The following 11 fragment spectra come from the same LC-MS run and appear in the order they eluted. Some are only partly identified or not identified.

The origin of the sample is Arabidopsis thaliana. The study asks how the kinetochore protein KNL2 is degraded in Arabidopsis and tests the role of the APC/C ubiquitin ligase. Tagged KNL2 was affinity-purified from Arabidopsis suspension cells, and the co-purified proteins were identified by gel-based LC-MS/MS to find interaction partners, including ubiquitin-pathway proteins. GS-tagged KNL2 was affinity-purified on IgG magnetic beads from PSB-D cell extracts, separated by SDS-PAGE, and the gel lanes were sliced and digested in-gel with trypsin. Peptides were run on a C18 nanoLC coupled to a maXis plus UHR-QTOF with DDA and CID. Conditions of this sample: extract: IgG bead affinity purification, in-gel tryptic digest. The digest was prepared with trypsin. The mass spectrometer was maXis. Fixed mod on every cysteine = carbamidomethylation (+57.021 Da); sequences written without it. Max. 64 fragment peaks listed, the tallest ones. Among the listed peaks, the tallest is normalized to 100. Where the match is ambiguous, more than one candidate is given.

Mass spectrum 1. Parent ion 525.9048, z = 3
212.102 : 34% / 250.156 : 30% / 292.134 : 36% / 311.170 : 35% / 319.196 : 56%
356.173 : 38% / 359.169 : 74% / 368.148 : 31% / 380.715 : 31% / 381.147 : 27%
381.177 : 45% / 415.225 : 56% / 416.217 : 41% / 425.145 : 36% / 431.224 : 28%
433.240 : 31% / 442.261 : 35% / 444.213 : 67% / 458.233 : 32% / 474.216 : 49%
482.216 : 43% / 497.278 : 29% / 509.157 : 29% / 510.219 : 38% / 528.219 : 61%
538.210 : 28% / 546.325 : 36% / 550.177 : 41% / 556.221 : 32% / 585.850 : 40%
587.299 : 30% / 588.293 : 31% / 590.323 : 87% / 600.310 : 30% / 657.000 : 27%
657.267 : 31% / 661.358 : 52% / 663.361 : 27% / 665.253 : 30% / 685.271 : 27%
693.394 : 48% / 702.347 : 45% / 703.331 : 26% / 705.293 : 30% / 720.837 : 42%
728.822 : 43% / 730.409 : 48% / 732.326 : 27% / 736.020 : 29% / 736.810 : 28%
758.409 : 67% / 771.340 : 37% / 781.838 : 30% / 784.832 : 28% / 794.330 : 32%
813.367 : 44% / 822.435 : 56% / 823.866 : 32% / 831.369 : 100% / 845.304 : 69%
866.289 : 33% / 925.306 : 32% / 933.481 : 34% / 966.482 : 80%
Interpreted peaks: 319.196 (y3 +TAK), 433.240 (y4 +N), 546.325 (y5 +L), 693.394 (y6 +F), 822.435 (y7 +E), 966.482 (y9 +GS), 415.225 (y4-H2O), 416.217 (y4-NH3), 866.289 (b9-NH3)
Match: ANDGDHGSEFLNTAK
Confidence in the match: 0.90
Not ruled out: n/a
Mass error: -2.2 ppm

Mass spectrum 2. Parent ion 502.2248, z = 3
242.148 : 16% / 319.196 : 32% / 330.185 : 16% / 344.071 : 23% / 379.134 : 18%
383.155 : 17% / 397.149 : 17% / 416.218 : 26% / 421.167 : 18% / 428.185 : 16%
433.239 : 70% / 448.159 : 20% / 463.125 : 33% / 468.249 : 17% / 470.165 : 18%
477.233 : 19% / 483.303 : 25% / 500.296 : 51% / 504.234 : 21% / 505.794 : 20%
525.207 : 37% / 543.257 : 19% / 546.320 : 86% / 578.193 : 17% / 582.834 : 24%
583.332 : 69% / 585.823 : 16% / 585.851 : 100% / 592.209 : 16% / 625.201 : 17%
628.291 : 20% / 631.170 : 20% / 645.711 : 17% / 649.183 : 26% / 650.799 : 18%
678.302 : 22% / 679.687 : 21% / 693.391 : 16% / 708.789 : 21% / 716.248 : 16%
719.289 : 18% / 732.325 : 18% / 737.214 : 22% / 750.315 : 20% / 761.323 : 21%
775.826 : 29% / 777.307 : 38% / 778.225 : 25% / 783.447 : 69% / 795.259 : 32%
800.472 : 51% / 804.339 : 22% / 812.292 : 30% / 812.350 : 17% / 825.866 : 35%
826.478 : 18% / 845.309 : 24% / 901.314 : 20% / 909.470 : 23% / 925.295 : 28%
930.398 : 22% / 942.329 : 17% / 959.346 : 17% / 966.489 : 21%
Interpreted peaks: 319.196 (y3 +TAK), 433.239 (y4 +N), 546.320 (y5 +L), 693.391 (y6 +F), 909.470 (y8 +SE), 966.489 (y9 +G), 959.346 (b9), 416.218 (y4-NH3), 578.193 (b6-H2O), 795.259 (b8-NH3), 942.329 (b9-NH3), 397.149 (DHGS internal), 477.233 (SEFL internal)
Match: NDGDHGSEFLNTAK
Confidence in the match: 0.90
Not ruled out: n/a
Mass error: -4.3 ppm

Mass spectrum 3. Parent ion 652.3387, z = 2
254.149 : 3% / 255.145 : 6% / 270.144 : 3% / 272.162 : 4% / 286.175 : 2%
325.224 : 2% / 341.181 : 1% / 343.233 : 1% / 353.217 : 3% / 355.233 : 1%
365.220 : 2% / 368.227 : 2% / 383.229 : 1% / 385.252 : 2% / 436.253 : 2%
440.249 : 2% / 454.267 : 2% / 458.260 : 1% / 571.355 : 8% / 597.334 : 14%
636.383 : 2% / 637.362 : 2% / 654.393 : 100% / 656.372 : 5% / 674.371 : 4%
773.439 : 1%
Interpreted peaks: 674.371 (y6), 773.439 (y7 +V), 656.372 (y6-H2O)
Match: TDVNTVPSTIEK
Confidence in the match: 0.60
Not ruled out: n/a

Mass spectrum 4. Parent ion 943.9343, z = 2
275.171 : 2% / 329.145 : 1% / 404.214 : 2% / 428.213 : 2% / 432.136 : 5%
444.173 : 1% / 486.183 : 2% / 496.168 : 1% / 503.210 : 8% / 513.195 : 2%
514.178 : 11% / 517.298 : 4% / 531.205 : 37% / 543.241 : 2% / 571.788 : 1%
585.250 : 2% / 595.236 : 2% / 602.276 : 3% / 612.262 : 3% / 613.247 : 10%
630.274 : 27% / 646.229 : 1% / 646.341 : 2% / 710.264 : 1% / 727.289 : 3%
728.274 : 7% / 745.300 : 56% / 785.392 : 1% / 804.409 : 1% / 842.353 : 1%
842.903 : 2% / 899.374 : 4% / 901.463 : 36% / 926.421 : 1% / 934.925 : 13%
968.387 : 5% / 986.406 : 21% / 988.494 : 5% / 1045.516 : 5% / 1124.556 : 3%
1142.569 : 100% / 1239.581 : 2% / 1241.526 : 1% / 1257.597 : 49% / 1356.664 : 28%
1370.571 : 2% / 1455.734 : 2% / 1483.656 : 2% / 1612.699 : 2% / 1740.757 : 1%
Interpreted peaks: 432.136 (b4), 531.205 (b5 +V), 630.274 (b6 +V), 745.300 (b7 +D), 842.353 (b8 +P), 513.195 (b5-H2O), 514.178 (b5-NH3), 612.262 (b6-H2O), 613.247 (b6-NH3), 727.289 (b7-H2O), 728.274 (b7-NH3), 503.210 (a5), 602.276 (a6), 329.145 (DNV internal), 428.213 (DNVV internal), 444.173 (DDNV internal)
Match: SDDNVVDPM[+15.9949]NYSGTKVK at M+2
Confidence in the match: 0.80
Not ruled out: n/a

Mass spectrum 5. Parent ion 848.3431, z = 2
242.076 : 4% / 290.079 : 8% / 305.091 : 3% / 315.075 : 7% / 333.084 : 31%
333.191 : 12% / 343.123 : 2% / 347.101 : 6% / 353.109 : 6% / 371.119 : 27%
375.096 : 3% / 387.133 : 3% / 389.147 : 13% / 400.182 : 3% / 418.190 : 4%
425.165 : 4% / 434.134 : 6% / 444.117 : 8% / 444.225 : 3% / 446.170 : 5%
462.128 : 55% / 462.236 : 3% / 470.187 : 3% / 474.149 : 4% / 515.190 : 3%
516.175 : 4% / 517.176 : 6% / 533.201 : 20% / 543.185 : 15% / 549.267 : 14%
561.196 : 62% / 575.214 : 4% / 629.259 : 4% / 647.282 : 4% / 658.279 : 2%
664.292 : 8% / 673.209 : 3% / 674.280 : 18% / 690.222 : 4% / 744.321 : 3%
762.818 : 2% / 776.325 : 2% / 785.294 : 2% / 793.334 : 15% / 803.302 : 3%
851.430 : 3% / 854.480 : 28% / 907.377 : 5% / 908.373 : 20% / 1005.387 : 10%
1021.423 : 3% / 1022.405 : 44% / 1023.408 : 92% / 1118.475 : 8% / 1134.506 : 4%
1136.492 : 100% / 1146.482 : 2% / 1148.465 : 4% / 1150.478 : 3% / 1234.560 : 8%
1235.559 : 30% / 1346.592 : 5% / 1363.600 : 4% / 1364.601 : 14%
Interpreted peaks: 333.191 (y2 +WK), 462.236 (y3 +E), 549.267 (y4 +S), 664.292 (y5 +D), 793.334 (y6 +E), 1022.405 (y8 +NN[+0.9840]), 1234.560 (y10 +VI), 1363.600 (y11 +E), 333.084 (b3 +DGC), 462.128 (b4 +E), 561.196 (b5 +V), 674.280 (b6 +I), 444.225 (y3-H2O), 446.170 (y7-NH3(2+)), 1005.387 (y8-NH3), 315.075 (b3-H2O), 444.117 (b4-H2O), 543.185 (b5-H2O), 305.091 (a3), 434.134 (a4), 533.201 (a5), 290.079 (CE internal), 347.101 (GCE internal), 389.147 (CEV internal), 474.149 (NN[+0.9840]ED internal)
Match: DGCEVINN[+0.9840]EDSEWK
Confidence in the match: 0.75
Not ruled out: DGCEVIN[+0.9840]NEDSEWK (prob. 0.25)
The peaks do not settle the modification site.

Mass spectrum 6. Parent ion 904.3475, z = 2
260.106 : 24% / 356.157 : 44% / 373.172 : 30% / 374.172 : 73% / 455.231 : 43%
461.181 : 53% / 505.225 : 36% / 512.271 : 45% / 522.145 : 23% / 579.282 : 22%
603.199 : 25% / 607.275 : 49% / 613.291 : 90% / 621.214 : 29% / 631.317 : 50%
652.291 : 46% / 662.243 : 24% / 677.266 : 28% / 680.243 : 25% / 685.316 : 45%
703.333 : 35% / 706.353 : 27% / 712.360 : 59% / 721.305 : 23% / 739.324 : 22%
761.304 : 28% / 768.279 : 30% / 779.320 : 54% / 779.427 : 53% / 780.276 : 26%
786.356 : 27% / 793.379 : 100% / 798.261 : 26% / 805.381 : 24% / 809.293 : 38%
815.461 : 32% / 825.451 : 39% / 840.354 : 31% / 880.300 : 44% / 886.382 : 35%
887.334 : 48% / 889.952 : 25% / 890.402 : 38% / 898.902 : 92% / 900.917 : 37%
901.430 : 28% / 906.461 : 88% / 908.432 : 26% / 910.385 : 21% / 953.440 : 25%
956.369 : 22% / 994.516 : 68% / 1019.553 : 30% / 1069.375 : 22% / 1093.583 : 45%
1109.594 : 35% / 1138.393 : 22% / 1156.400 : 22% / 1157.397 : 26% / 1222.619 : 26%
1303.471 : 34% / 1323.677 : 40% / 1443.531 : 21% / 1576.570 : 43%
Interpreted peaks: 505.225 (y5), 652.291 (y6 +F), 739.324 (y7 +S), 260.106 (b2 +VC), 461.181 (b4 +NS), 621.214 (b5 +C), 768.279 (b6 +F), 1069.375 (b9 +EGD), 1156.400 (b10 +S), 1303.471 (b11 +F), 1576.570 (b14 +GTD), 603.199 (b5-H2O), 880.300 (b7-NH3), 1138.393 (b10-H2O), 1443.531 (b13-H2O), 373.172 (GTDV internal), 522.145 (CNSC internal), 1157.397 (b10 iso1)
Match: VCNSCFEGDSFGTDVN
Confidence in the match: 0.99
Not ruled out: n/a
Mass error: -1.1 ppm

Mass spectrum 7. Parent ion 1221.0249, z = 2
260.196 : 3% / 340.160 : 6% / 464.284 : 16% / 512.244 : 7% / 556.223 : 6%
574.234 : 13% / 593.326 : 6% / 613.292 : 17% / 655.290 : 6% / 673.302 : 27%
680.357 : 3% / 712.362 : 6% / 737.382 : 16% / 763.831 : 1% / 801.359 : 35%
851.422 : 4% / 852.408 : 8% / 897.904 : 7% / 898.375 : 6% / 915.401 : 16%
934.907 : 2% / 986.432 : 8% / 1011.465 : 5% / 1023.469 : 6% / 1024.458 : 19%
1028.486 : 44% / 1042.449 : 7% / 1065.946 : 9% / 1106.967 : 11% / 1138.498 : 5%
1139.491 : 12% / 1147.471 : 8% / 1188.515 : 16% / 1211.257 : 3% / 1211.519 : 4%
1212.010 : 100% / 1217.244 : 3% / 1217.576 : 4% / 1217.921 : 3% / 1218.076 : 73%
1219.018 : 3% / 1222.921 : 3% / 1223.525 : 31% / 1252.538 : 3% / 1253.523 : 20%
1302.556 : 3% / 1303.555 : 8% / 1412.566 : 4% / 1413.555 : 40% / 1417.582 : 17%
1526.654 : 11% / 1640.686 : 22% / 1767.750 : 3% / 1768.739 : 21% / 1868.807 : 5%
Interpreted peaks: 260.196 (y2 +IK), 464.284 (y4 +GF), 593.326 (y5 +E), 680.357 (y6 +S), 737.382 (y7 +G), 852.408 (y8 +N[+0.9840]), 1024.458 (y10 +GD), 1139.491 (y11 +D), 1253.523 (y12 +N), 1413.555 (y13 +C), 1526.654 (y14 +L), 763.831 (y14(2+)), 1640.686 (y15 +N), 1768.739 (y16 +Q), 1042.449 (y19(2+) +SEV), 1106.967 (y20(2+) +E), 574.234 (b5), 673.302 (b6 +V), 801.359 (b7 +Q), 915.401 (b8 +N), 1028.486 (b9 +L), 1188.515 (b10 +C), 1302.556 (b11 +N), 1417.582 (b12 +D), 556.223 (b5-H2O), 655.290 (b6-H2O), 898.375 (b8-NH3), 1011.465 (b9-NH3), 1212.010 (precursor-H2O(2+))
Match: LDESEVQNLCNDGDN[+0.9840]GSEGFIK
Confidence in the match: 0.90
Not ruled out: n/a
Mass error: +0.7 ppm | Protein match: Kinetochore-associated protein KNL-2 homolog (KNL2, F4KCE9) | Residues: 243-264

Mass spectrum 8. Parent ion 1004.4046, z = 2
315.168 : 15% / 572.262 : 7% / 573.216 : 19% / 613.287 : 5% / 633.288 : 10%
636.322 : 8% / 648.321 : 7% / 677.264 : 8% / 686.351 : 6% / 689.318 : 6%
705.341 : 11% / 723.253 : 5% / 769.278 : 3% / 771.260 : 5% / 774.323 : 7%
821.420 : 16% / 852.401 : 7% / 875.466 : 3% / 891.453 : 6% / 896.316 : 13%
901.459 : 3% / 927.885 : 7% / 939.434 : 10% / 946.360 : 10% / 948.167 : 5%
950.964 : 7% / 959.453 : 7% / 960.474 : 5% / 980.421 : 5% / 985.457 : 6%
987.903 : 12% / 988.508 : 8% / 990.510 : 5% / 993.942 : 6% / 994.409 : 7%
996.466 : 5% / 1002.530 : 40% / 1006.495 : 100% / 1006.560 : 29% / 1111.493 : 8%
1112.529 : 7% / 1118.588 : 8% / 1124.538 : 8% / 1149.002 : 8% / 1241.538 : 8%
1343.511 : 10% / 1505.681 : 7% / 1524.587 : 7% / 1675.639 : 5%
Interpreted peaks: 648.321 (y6), 705.341 (y7 +G), 939.434 (y9 +SF), 1111.493 (y11 +GD), 1675.639 (b15), 315.168 (y3-H2O)
Match: VCNSCFEGDSFGTDVNTV
Confidence in the match: 0.90
Not ruled out: n/a
Mass error: -2.0 ppm

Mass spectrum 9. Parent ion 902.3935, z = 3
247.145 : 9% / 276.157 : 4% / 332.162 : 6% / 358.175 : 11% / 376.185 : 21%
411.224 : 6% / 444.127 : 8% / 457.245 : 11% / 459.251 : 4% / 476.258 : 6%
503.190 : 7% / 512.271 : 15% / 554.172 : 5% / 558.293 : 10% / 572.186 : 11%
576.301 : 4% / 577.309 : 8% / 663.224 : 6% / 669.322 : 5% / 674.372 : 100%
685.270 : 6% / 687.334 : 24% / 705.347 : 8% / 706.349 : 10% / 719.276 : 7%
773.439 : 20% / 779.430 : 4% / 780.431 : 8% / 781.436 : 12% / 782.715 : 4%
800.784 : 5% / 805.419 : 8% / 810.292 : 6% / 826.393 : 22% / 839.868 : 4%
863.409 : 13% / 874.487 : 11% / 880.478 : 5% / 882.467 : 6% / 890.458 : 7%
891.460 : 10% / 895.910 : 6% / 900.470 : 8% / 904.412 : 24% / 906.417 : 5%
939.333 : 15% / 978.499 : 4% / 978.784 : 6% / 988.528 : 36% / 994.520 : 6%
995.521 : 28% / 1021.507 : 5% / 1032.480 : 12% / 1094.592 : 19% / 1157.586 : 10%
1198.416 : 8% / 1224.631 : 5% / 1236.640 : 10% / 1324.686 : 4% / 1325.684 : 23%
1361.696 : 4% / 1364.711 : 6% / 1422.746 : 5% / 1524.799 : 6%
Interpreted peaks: 276.157 (y2 +EK), 577.309 (y5 +STI), 674.372 (y6 +P), 773.439 (y7 +V), 874.487 (y8 +T), 988.528 (y9 +N), 503.190 (b4), 663.224 (b5 +C), 810.292 (b6 +F), 939.333 (b7 +E), 1198.416 (b10 +GDS)
Match: [+42.0106]-VCNSCFEGDSFGTDVNTVPSTIEK
Confidence in the match: 0.40
Not ruled out: n/a

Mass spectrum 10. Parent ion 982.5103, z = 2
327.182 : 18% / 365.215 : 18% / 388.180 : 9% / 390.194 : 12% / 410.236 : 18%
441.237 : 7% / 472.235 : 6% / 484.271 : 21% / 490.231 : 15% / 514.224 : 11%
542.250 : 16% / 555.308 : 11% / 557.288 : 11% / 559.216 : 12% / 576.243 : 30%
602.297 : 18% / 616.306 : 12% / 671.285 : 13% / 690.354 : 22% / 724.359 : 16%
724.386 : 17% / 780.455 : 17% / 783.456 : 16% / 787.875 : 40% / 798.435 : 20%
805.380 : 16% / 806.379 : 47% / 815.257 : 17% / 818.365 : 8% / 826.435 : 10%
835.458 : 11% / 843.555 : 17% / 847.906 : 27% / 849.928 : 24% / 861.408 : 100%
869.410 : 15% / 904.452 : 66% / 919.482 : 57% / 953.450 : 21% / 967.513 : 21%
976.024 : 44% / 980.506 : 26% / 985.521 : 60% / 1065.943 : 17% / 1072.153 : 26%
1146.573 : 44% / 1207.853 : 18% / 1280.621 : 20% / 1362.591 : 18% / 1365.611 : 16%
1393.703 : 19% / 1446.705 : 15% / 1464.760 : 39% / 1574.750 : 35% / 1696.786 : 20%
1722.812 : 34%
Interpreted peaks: 806.379 (y7), 953.450 (y8 +F), 1280.621 (y11 +VDL), 1393.703 (y12 +L), 1464.760 (y13 +A), 783.456 (b8), 602.297 (y5-H2O), 724.359 (y13-NH3(2+))
Match: ISEAVALVDLFGEMVQSR
Confidence in the match: 0.85
Not ruled out: n/a
Mass error: -1.2 ppm

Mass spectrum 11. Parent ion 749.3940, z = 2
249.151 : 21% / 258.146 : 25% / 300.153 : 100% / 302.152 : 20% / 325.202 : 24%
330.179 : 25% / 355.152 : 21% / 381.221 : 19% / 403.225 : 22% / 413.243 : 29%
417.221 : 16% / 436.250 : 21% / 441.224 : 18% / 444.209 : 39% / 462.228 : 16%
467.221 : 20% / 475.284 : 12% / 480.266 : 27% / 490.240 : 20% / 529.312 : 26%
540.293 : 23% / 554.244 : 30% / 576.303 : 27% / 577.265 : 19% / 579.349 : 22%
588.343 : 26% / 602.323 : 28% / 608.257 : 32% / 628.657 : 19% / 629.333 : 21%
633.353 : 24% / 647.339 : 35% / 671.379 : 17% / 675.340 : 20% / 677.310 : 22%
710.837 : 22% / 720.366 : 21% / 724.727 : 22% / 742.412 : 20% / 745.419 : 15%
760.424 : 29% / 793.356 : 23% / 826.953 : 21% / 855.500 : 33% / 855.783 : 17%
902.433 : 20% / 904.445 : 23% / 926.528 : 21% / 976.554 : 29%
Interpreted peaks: 554.244 (y5), 300.153 (b3 +ALD), 647.339 (b6 +VFT), 760.424 (b7 +L), 629.333 (b6-H2O), 742.412 (b7-H2O), 855.500 (b8-H2O), 926.528 (b9-H2O)
Match: ALDVFTLLASDGIY
Confidence in the match: 0.90
Not ruled out: n/a
Mass error: -1.9 ppm